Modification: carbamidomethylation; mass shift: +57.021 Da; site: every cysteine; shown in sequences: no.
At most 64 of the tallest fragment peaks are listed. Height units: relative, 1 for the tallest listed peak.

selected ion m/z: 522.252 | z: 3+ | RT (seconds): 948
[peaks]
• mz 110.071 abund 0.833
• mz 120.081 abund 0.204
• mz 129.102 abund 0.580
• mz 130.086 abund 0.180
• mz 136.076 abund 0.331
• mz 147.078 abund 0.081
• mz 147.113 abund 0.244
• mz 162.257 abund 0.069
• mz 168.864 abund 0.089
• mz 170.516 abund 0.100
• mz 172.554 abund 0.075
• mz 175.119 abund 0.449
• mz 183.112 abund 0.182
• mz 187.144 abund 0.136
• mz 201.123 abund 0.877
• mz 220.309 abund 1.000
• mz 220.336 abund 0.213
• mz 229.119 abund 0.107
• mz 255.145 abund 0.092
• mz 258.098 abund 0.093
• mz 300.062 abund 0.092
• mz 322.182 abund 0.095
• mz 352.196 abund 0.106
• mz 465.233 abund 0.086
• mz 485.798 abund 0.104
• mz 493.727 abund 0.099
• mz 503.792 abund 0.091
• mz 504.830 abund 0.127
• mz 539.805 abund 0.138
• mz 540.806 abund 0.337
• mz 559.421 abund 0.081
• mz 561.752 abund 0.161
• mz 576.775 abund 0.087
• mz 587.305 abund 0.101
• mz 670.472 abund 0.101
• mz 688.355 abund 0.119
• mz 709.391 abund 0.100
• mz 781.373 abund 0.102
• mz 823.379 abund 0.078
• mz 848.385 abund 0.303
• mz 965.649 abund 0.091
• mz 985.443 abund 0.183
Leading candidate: DLTLHHCTQHFR (0.99)
PTMs: only the fixed ones
Calculated monoisotopic mass: 1563.7365 Da
Share of listed intensity explained: 40%
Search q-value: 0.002
Species: Plasmodium falciparum
Assigned peaks: 110.071 is H immonium; 120.081 is F immonium; 175.119 is y1; 201.123 is a2; 229.119 is b2; 352.196 is int(TLH); 561.752 is y8^2+; 587.305 is y4; 688.355 is y5; 848.385 is y6; 985.443 is y7

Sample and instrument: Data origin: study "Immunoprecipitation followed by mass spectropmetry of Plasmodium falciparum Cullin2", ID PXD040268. This one is from Plasmodium falciparum 3D7. Protease for the digest: trypsin. Recorded with HCD fragmentation (instrument: Q Exactive HF).